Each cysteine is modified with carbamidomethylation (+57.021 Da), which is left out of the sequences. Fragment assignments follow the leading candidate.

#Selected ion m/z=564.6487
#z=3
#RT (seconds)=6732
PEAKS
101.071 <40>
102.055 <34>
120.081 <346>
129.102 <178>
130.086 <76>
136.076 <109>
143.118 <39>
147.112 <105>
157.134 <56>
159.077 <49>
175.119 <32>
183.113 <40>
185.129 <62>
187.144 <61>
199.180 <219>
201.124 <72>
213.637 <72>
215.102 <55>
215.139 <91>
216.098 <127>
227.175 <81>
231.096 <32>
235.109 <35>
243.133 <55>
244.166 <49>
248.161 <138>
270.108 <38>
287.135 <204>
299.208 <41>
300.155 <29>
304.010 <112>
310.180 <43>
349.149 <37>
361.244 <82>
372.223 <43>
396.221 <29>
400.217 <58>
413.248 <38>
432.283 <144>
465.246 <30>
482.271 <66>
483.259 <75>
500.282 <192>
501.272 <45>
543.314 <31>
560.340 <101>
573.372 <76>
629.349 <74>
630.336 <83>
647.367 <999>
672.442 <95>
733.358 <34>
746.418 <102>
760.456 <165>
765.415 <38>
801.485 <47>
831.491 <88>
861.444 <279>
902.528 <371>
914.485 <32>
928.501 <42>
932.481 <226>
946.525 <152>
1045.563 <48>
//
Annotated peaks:
- y1 +K, 147.112
- y2 +T, 248.161
- y3 +L, 361.244
- y4 +A, 432.283
- y5 +Q, 560.340
- y6 +S, 647.367
- y7 +I, 760.456
- y8 +A, 831.491
- y9 +D, 946.525
- b3 +KAV, 299.208
- b4 +N, 413.248
- b5 +S, 500.282
- b7 +FV, 746.418
- b8 +D, 861.444
- b9 +A, 932.481
- b10 +I, 1045.563
- y1-H2O, 129.102
- y1-NH3, 130.086
- y5-NH3, 543.314
- y9-H2O, 928.501
- y9-NH3^2, 465.246
- b2-NH3, 183.113
- b4-NH3, 396.221
- b5-H2O, 482.271
- b5-NH3, 483.259
- AI-CO internal, 157.134
- AI internal, 185.129
- LT-CO internal, 187.144
- IS internal, 201.124
- VD internal, 215.102
- LT internal, 215.139
- SQ internal, 216.098
- SF internal, 235.109
- SQA internal, 287.135
- DAI internal, 300.155
- NSF internal, 349.149
- AISQ internal, 400.217
- imm Q, 101.071
- imm F, 120.081
Likeliest peptide: KAVNSFVDAISQALTK
Certainty: 99%
PTMs: none; Formula: C75H126N20O24; Error: -0.7 ppm; Cleavages seen: 12 of 15; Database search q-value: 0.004; Source protein: DNA-binding protein HU (hup, A0AAI8QHU3); Location: 24-39; Neutral mass: 1690.924 Da; Peptide ends: one end was not made by the enzyme

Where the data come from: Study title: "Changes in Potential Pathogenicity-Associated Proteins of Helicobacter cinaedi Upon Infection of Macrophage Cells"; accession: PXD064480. The sample was obtained from Helicobacter cinaedi CCUG 18818 = ATCC BAA-847. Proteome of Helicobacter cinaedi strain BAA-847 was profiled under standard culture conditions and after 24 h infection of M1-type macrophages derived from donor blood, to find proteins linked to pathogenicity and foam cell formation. Experimental condition: strain: ATCC BAA-847. Protein cleavage by trypsin. MS used: Q Exactive HF.